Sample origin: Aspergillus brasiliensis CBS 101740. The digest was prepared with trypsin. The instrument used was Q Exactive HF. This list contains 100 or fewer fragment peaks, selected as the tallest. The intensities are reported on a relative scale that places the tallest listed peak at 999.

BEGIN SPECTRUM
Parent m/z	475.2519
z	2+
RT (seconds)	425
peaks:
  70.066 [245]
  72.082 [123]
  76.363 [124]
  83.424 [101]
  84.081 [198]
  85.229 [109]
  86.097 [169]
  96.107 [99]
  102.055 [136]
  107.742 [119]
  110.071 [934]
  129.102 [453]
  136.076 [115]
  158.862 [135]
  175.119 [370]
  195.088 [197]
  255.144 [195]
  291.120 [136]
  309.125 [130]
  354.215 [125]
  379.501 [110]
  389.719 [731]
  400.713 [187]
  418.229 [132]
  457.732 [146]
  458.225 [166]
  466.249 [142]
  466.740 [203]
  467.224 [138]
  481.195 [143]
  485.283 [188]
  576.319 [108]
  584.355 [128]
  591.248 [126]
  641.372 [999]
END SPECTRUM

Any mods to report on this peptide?
Modifications to report: none.

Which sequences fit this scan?
NGHGVNVPR, confident

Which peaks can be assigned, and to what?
{"175.119": "y1", "485.283": "y4", "584.355": "y5", "641.372": "y6", "389.719": "y7++", "418.229": "y8++", "255.144": "y2-NH3", "354.215": "y3-NH3", "291.120": "b3-H2O", "466.249": "precursor-H2O++", "466.740": "precursor-NH3++", "195.088": "int(GH)", "70.066": "immonium P", "72.082": "immonium V", "110.071": "immonium H"}

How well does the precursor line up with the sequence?
The m/z calculates to 475.2518, so the error is +0.3 ppm.